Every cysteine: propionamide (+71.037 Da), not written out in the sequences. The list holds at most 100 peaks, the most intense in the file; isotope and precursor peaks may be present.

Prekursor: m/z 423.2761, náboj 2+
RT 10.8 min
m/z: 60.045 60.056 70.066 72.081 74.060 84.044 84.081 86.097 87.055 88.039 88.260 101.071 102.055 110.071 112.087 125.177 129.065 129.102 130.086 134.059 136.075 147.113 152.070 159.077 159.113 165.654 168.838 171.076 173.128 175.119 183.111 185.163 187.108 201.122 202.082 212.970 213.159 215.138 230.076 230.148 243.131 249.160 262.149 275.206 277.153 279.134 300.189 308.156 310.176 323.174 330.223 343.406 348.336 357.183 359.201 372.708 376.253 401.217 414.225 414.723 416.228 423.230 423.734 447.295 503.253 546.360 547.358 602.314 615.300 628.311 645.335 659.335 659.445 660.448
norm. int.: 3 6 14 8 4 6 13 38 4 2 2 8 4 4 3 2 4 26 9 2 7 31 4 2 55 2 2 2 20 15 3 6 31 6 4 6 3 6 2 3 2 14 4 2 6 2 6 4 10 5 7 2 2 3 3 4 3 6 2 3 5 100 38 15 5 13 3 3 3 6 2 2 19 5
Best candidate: SVIVATKK [high]
Chemical formula: C38H72N10O11; Theoretical neutral mass: 844.5382 Da; Protein: Lipopolysaccharide-responsive and beige-like anchor protein (LRBA, A0A3Q1MGD3); Residues: 1726-1733; Taxon: Bos taurus; Measured neutral mass: 844.538 Da
Ion assignments: y_1+ = 147.113, y_2+ = 275.206, y_3+ = 376.253, y_4+ = 447.295, y_5+ = 546.360, y_6+ = 659.445, y_6++ = 330.223, b_2+ = 187.108, b_3+ = 300.189, y_1-H2O+ = 129.102, y_1-NH3+ = 130.086, a_1+ = 60.045, a_2+ = 159.113, VI-CO internal = 185.163, VI internal = 213.159, TK internal = 230.148, V immonium = 72.081, T immonium = 74.060, K-NH3 immonium = 84.081, L/I immonium = 86.097, y_6+ isotope = 660.448

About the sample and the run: Sample source (organism): Bos taurus. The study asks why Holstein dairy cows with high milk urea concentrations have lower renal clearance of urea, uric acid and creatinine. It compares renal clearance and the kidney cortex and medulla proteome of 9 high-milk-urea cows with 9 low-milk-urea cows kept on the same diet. Sample details: strain: German Holstein; material: kidney cortex and medulla; medium: total mixed ration, 15% crude protein. Proteins were subjected to digestion with trypsin. Data were collected on Q Exactive HF.